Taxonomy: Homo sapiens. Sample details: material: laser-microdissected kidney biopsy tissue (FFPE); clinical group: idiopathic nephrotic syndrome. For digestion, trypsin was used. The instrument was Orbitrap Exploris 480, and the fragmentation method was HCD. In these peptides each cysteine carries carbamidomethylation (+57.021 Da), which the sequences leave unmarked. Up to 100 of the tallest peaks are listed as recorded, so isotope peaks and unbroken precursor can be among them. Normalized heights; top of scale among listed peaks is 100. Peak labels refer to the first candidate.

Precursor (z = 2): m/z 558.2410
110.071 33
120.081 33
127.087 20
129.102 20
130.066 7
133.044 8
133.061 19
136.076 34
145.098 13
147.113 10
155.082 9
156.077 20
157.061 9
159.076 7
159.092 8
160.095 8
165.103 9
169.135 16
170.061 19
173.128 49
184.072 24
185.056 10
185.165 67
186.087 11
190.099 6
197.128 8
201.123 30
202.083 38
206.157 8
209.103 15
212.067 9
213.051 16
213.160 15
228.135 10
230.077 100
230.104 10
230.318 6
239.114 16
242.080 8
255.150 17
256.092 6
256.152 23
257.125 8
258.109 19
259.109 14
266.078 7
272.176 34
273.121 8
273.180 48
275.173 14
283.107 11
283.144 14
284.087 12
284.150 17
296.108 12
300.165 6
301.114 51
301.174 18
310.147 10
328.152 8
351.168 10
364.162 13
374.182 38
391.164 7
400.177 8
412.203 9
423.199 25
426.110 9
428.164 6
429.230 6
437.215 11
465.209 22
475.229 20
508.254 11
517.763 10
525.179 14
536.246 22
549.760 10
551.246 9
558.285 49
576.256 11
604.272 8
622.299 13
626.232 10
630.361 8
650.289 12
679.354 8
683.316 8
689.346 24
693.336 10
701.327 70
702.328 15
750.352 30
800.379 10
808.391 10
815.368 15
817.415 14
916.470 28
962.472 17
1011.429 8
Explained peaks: b2 (230.077) | y6 (701.327) | b3 (301.114) | y3 (374.182) | a2 (202.083) | F immonium (120.081) | H immonium (110.071) | PETH internal (465.209) | PETHA internal (536.246) | y4 (475.229) | b2-NH3 (213.051) | y6+i (702.328) | y7 (815.368) | b3-NH3 (284.087) | b3-H2O (283.107) | y6^2 (351.168) | b2-H2O (212.067) | y6-H2O (683.316) | PET internal (328.152) | y5 (604.272) | a3 (273.121)
Top hit: NDANPETHAF (prob. 99%)
Explained intensity: 31%; Bond coverage: 6 of 9; From protein: Aconitate hydratase, mitochondrial (ACO2, Q99798); Organism: Homo sapiens; Measured neutral mass: 1114.467 Da